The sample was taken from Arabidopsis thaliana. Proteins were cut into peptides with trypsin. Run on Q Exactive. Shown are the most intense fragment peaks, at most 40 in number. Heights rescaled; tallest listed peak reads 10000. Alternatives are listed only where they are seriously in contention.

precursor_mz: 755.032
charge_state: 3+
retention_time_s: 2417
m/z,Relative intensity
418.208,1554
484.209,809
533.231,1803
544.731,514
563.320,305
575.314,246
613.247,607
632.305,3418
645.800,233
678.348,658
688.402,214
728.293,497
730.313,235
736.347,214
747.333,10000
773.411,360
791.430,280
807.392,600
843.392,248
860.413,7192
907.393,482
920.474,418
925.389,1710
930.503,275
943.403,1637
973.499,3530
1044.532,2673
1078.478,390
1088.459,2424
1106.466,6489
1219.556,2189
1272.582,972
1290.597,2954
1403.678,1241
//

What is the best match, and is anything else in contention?
1) [Gln->pyro-Glu]-QSGDLEDKSYLALIDVDENR, 99%

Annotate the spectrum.
y_6 at 747.333; y_7 at 860.413; b_10 at 1106.466; y_8 at 973.499; y_5 at 632.305; b_12 at 1290.597; y_9 at 1044.532; b_10-H2O at 1088.459; b_11 at 1219.556; y_4 at 533.231; b_9-H2O at 925.389; b_9 at 943.403; y_3 at 418.208; b_13 at 1403.678; b_12-H2O at 1272.582; b_5 at 484.209; b_6 at 613.247; b_15-H2O 2+ at 807.392; b_10-H2O 2+ at 544.731; a_10 at 1078.478; y_7-NH3 at 843.392; y_6-NH3 at 730.313; b_12 2+ at 645.800

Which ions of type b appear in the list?
b5, b6, b9, b10, b11, b12 and b13.

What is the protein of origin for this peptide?
Pentatricopeptide repeat-containing protein At1g02150 (At1g02150, Q8LPS6), residues 482 to 501; the same sequence is also encoded elsewhere (other genes: 2).

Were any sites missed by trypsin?
Cleavage was missed after K8, for a total of 1.